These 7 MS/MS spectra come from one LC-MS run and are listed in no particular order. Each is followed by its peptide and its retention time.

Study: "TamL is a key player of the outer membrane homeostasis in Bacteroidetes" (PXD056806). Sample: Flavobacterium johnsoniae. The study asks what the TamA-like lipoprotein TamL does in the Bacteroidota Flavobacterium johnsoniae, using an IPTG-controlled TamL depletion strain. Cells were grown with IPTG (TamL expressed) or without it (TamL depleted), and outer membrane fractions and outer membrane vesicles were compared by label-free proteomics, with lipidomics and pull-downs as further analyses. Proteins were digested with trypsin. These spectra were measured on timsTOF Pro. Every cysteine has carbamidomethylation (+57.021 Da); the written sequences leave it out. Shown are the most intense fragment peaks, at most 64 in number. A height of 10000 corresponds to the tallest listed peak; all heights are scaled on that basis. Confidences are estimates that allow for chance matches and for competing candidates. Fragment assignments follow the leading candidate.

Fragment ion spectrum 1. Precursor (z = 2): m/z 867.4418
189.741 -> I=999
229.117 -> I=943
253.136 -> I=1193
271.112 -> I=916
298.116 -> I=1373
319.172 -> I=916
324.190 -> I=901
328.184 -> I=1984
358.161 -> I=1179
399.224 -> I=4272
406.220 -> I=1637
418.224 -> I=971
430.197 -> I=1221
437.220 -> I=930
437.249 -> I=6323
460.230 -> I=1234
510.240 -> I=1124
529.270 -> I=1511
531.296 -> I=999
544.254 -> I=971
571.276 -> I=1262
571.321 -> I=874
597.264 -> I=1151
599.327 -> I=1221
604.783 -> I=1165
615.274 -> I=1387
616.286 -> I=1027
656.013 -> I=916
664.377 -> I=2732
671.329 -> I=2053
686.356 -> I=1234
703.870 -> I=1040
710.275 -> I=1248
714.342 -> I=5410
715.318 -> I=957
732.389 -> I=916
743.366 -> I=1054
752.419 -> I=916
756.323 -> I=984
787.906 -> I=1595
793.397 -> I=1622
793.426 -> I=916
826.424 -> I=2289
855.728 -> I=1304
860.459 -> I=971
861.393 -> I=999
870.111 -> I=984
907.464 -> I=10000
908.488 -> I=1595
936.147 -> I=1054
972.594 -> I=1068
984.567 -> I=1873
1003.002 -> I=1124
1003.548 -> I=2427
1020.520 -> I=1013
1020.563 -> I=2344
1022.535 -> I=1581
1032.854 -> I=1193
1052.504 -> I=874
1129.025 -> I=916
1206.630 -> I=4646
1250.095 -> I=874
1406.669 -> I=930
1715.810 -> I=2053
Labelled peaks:
mz,ion
437.249,y3
664.377,y5
793.426,y6
907.464,y7
1020.563,y8
1206.630,y9
703.870,y11++
229.117,b2
328.184,b3
399.224,b4
714.342,b6
1052.504,b9-H2O
686.356,a6
Sequence: DIVAEWINENIYVR (almost certain, 99%)
Eluted at 78.9 min

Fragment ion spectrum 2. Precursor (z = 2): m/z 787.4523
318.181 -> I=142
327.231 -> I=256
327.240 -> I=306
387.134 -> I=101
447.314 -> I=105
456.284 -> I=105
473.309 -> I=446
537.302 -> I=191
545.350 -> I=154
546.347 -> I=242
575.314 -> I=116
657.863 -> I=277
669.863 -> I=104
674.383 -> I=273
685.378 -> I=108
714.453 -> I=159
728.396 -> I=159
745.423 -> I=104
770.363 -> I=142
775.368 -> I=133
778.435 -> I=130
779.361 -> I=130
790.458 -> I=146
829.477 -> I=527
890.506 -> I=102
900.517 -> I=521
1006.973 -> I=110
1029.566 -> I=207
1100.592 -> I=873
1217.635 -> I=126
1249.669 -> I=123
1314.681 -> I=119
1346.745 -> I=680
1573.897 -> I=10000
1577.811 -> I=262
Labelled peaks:
mz,ion
473.309,y4
714.453,y6
829.477,y7
900.517,y8
1029.566,y9
1100.592,y10
1346.745,y12
327.240,b3
545.350,b5
674.383,b6
745.423,b7
1314.681,b12
657.863,b12++
456.284,y4-NH3
728.396,b7-NH3
778.435,precursor-H2O++
1573.897,precursor
318.181,internal VFA
Sequence: KVVFAEADQLNVLK (almost certain, 99%)
Eluted at 62.8 min

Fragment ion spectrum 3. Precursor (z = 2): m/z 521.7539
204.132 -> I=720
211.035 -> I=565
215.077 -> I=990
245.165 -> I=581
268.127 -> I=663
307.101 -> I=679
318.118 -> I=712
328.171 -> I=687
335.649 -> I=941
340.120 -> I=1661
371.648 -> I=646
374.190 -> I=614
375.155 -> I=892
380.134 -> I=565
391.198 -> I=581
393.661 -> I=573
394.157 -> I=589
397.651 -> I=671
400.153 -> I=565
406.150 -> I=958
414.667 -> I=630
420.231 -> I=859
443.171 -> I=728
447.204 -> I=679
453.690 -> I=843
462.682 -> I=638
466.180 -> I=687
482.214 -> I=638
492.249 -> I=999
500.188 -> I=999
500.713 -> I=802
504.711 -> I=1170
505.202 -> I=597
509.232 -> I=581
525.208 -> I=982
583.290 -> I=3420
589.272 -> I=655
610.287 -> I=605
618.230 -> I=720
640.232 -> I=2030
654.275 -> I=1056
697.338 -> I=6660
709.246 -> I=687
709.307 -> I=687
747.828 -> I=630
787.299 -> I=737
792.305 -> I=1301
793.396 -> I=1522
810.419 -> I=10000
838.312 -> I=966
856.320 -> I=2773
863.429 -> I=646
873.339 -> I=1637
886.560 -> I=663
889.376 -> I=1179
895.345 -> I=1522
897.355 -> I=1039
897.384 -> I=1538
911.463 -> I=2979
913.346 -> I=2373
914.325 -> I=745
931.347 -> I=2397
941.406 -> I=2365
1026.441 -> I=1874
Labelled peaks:
mz,ion
420.231,y3
583.290,y4
697.338,y5
810.419,y6
911.463,y7
793.396,y6-NH3
328.171,b3-H2O
391.198,internal LNY
492.249,internal TLNY
Sequence: MTLNYCIK (almost certain, 99%)
Eluted at 47.8 min

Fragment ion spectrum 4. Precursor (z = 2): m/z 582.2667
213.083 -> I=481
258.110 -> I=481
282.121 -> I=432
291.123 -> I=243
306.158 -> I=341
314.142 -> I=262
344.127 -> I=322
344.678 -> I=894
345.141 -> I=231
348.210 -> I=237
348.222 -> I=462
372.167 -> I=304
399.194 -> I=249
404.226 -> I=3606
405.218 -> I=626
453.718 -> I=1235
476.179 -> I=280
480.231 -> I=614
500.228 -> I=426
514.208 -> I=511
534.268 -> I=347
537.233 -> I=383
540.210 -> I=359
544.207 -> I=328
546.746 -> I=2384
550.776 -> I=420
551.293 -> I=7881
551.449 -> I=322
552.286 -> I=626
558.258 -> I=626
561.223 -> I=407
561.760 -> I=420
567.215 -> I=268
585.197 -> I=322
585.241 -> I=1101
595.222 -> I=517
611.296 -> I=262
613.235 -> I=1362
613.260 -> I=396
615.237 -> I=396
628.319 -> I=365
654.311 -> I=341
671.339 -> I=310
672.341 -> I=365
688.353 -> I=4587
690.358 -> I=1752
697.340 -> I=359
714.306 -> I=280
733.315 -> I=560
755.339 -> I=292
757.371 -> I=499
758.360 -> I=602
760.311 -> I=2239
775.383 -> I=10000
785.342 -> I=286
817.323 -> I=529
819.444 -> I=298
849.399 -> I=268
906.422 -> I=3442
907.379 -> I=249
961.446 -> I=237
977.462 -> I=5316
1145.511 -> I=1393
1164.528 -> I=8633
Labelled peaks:
mz,ion
404.226,y4
551.293,y5
688.353,y6
344.678,y6++
775.383,y7
906.422,y8
453.718,y8++
977.462,y9
546.746,y10++
258.110,b3
476.179,b5
613.235,b6
760.311,b7
817.323,b8
534.268,y5-NH3
757.371,y7-H2O
758.360,y7-NH3
480.231,y9-H2O++
595.222,b6-H2O
585.241,a6
372.167,internal SHF
Sequence: ADAMSHFGTAR (almost certain, 99%)
Eluted at 18.5 min

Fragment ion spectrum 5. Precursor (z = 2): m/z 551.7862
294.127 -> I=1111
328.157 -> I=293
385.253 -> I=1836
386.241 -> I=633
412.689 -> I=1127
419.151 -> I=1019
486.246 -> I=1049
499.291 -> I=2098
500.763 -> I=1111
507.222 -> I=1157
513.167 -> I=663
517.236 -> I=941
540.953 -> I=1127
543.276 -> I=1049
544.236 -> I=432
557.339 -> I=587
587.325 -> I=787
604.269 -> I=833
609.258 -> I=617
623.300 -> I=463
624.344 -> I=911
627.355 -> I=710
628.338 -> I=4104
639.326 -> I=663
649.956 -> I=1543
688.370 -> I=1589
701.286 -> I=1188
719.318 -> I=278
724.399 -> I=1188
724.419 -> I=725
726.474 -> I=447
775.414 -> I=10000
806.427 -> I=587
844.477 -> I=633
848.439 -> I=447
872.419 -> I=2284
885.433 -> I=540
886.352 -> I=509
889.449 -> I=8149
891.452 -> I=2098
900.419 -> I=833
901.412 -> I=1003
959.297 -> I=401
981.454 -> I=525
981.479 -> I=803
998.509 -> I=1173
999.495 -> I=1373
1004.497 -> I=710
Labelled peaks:
mz,ion
385.253,y3
499.291,y4
628.338,y5
889.449,y7
328.157,b3
604.269,b5
872.419,y7-NH3
486.246,y8-NH3++
701.286,b6-NH3
Sequence: NVNFENPIR (almost certain, 99%)
Eluted at 46.9 min

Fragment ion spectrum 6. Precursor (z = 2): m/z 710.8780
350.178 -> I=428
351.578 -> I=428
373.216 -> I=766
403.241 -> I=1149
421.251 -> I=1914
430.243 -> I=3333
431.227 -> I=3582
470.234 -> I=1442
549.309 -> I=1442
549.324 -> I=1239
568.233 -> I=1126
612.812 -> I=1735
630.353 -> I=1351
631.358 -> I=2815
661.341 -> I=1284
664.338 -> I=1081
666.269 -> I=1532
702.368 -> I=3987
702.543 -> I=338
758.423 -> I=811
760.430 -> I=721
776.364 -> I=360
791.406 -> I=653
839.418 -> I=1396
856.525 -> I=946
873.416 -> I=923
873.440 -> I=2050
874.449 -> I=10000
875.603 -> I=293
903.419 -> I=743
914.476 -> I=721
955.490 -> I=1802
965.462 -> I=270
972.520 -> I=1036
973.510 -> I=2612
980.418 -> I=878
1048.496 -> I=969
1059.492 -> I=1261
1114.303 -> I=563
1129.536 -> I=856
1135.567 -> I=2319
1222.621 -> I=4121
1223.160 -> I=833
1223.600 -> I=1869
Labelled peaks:
mz,ion
373.216,y3
430.243,y4
630.353,y6
758.423,y7
873.440,y8
972.520,y9
1135.567,y10
1222.621,y11
661.341,y12++
791.406,b7
955.490,y9-NH3
431.227,b4-H2O
973.510,b9-H2O
702.368,precursor-NH3++
Sequence: VVSYVDQTVGPTR (almost certain, 99%)
Eluted at 36.5 min

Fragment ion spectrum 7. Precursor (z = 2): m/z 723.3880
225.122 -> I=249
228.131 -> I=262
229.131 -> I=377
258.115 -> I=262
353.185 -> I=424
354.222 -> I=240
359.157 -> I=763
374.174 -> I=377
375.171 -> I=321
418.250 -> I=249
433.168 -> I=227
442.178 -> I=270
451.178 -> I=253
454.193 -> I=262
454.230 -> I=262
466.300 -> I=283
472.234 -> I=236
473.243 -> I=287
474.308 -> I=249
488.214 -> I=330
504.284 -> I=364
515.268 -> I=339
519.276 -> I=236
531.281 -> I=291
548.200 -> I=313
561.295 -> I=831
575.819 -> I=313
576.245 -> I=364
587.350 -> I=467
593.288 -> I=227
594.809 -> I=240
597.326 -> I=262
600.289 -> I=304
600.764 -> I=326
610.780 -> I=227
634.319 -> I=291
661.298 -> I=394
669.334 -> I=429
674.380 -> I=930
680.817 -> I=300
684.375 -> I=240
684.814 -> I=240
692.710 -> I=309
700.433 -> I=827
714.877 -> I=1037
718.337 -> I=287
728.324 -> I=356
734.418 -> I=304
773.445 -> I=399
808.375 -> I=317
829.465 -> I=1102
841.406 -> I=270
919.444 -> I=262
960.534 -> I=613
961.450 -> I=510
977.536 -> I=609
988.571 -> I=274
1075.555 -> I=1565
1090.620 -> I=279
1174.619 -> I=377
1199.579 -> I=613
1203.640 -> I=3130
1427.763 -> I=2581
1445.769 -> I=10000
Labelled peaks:
mz,ion
587.350,y5
700.433,y6
829.465,y7
960.534,y8
1075.555,y9
1203.640,y10
225.122,b2-H2O
728.324,b6-H2O
841.406,b7-H2O
714.877,precursor-NH3++
1445.769,precursor
374.174,internal MEL
375.171,internal KDM
488.214,internal MELN
Sequence: ELKDMELNNLVK (almost certain, 99%)
Eluted at 56.7 min